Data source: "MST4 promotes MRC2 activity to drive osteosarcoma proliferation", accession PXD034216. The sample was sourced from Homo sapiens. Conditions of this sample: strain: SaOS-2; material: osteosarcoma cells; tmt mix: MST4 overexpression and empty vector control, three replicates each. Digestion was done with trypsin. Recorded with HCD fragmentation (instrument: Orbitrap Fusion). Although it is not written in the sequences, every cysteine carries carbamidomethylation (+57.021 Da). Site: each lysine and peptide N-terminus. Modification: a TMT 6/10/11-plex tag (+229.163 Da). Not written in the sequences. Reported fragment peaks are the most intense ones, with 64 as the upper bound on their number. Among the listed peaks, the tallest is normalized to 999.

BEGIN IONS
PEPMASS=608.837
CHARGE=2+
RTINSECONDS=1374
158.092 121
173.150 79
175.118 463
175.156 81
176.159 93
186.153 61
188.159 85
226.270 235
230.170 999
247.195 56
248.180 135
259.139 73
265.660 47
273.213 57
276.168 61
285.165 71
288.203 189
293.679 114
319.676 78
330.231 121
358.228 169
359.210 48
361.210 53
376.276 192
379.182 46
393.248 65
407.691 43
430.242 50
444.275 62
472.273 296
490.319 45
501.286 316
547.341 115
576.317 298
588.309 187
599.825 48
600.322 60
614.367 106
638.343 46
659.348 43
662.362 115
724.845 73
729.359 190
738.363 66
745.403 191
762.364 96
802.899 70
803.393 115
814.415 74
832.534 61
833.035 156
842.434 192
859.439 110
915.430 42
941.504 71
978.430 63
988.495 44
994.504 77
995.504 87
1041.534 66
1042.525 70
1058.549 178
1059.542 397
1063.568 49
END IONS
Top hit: QNPCLVTR (prob. 99%)
Elemental formula: C48[13C]4H90N15[15N]O15S
Theoretical neutral mass: 1215.6597 Da
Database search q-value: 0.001
Protein match: tRNA (32-2'-O)-methyltransferase regulator THADA (THADA, Q6YHU6)
Species: Homo sapiens
Order taken from the database: P3-C4
Assigned peaks: 175.118 y1; 276.168 y2; 745.403 y6; 859.439 y7; 358.228 b1; 472.273 b2; 729.359 b4; 842.434 b5; 941.504 b6; 158.092 y1-NH3; 259.139 y2-NH3; 330.231 a1; 444.275 a2; 599.825 prec-H2O 2+; 600.322 prec-NH3 2+; 230.170 intact tag